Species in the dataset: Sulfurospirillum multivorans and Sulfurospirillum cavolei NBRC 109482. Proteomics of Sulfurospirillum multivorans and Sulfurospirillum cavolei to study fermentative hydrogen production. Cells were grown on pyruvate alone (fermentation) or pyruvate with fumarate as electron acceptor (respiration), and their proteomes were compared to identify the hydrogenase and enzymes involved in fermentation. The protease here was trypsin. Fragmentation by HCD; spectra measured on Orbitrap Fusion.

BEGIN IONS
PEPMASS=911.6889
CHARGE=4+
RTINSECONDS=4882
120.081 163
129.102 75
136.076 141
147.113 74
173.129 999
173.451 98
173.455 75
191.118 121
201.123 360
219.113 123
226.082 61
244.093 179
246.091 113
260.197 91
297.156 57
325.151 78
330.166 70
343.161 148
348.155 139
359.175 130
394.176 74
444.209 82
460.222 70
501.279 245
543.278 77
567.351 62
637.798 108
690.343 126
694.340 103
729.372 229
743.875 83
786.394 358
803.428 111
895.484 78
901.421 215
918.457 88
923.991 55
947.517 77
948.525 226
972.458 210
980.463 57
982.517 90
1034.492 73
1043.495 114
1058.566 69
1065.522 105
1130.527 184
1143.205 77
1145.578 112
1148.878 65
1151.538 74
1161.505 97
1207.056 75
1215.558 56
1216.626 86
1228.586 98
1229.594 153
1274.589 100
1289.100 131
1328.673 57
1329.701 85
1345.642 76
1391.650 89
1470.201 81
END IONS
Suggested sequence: TVENVYTFLFQNTDSKDHLYYFDISNNDIK
Estimated probability: 0.99
Mods: none; Molecular formula: C166H239N39O54; Calculated mass: 3642.7155 Da; Error: +3.0 ppm; Matched intensity: 52%; Cleavages seen: 16 of 29; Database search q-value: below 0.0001; Protein's organism: Sulfurospirillum multivorans
Explained peaks: Imm-F (120.081) | y1-H2O (129.102) | Imm-Y (136.076) | y1 (147.113) | a2 (173.129) | b2 (201.123) | internal EN-H2O (226.082) | internal EN (244.093) | y2 (260.197) | internal VEN-H2O (325.151) | b3 (330.166) | internal VEN (343.161) | b4 (444.209) | b5 (543.278) | y6 (690.343) | y7-NH3 (786.394) | y7 (803.428) | y8-NH3 (901.421) | y8 (918.457) | y25³⁺ (1034.492) | y9 (1065.522) | y19²⁺ (1151.538) | y20-NH3²⁺ (1207.056) | y20²⁺ (1215.558) | y10 (1228.586) | y21²⁺ (1289.100) | y22²⁺ (1345.642) | y11 (1391.650)